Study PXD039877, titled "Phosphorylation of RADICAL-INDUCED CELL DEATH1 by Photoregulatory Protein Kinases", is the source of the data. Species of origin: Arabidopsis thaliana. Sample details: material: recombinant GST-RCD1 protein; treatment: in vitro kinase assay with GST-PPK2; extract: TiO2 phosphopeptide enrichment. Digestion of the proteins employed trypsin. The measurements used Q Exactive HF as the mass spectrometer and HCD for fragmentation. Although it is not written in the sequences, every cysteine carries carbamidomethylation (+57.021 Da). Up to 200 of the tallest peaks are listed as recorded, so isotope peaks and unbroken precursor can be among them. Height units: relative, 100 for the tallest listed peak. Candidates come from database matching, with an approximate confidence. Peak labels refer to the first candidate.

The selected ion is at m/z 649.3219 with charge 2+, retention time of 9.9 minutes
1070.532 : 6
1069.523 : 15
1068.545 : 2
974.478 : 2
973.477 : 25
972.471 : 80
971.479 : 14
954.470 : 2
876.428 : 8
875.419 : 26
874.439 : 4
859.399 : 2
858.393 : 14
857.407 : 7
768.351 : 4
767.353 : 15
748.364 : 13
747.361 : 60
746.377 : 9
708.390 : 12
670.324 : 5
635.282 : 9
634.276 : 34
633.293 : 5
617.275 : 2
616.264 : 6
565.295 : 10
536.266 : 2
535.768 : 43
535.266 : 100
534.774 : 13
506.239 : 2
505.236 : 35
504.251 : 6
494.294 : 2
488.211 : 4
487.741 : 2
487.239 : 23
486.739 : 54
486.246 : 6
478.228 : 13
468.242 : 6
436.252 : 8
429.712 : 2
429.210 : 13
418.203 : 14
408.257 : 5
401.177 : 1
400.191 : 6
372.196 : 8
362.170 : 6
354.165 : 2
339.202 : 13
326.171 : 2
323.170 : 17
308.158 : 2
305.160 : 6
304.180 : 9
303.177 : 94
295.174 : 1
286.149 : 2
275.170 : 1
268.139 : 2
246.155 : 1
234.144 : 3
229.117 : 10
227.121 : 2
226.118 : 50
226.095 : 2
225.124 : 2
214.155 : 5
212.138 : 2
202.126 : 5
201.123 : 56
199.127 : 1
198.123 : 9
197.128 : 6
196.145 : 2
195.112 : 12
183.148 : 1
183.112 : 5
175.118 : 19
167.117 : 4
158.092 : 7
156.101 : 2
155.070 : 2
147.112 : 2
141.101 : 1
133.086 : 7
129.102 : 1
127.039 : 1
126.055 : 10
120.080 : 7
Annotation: y1 +R = 175.118 | y2 +A = 246.155 | y3 +G = 303.177 | y4 +N(deam) = 418.203 | y5 +S = 505.236 | y6 +E = 634.276 | y7 +L = 747.361 | y8 +Q = 875.419 | y9 +P = 972.471 | y9^2+ = 486.739 | y10 +P = 1069.523 | y10^2+ = 535.266 | b2 +DL = 229.117 | b3 +P = 326.171 | y1-NH3 = 158.092 | y3-NH3 = 286.149 | y4-H2O = 400.191 | y4-NH3 = 401.177 | y5-NH3 = 488.211 | y6-H2O = 616.264 | y8-H2O = 857.407 | y8-NH3 = 858.393 | y8-H2O^2+ = 429.210 | y9-H2O = 954.470 | y9-NH3^2+ = 478.228 | b3-H2O = 308.158 | a2 = 201.123 | internal PP-CO = 167.117 | internal PP = 195.112 | internal PQ-CO = 198.123 | internal PQ = 226.118 | internal PPQ = 323.170 | internal PQL = 339.202 | internal LPPQ = 436.252 | internal PQLE = 468.242 | internal PPQLE = 565.295 | internal PQ-CO M+1 = 199.127 | a2 M+1 = 202.126 | internal PQ M+1 = 227.121 | y3 M+1 = 304.180 | y8-H2O^2+ M+1 = 429.712 | y9^2+ M+1 = 487.239 | y9^2+ M+2 = 487.741 | y5 M+1 = 506.239 | y10^2+ M+1 = 535.768 | y10^2+ M+2 = 536.266 | y6 M+1 = 635.282 | y7 M+1 = 748.364 | y8-NH3 M+1 = 859.399 | y8 M+1 = 876.428 | y9 M+1 = 973.477 | y9 M+2 = 974.478 | y10 M+1 = 1070.532
Call: DLPPQLESN(deam)GAR, 99%
Mods: deamidation on N9
Elemental formula: C54H88N16O21
Error: -1.3 ppm
Backbone bonds with an ion: 10 of 11